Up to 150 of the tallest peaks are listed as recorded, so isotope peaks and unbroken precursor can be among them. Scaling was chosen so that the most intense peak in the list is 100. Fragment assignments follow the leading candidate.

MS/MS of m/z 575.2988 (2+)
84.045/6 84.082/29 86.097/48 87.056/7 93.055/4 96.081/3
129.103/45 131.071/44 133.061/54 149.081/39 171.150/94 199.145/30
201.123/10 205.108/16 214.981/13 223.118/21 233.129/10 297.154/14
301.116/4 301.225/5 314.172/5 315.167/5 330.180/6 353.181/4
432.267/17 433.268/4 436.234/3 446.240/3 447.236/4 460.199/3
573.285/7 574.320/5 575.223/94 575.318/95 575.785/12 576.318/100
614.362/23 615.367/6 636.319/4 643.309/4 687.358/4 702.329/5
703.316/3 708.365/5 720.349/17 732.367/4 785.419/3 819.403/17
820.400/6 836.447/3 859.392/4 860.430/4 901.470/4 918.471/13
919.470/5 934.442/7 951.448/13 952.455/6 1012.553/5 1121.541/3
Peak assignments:
84.045 → imm Q-NH3
84.082 → imm K-NH3
87.056 → imm N
133.061 → y_1
171.150 → a_2
199.145 → b_2
314.172 → b_3
330.180 → int SNK
643.309 → b_6
708.365 → y_6
819.403 → y_7-NH3
820.400 → y_7-NH3 iso1
918.471 → b_8
919.470 → b_8 iso1
951.448 → y_8
952.455 → y_8 iso1
Putative IDs:
1. VVDQSNKFVN | 99%
PTMs: none
Chemical formula: C50H80N14O17
Calculated monoisotopic mass: 1148.5826 Da
Error: +0.4 ppm
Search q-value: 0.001
Order taken from the database: S5-N6, K7-F8

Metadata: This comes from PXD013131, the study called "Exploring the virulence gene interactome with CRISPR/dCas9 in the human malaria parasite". The sample material stems from Plasmodium falciparum 3D7. The proteins were cleaved with trypsin. Mass spectrometer Q Exactive HF-X, fragmentation HCD.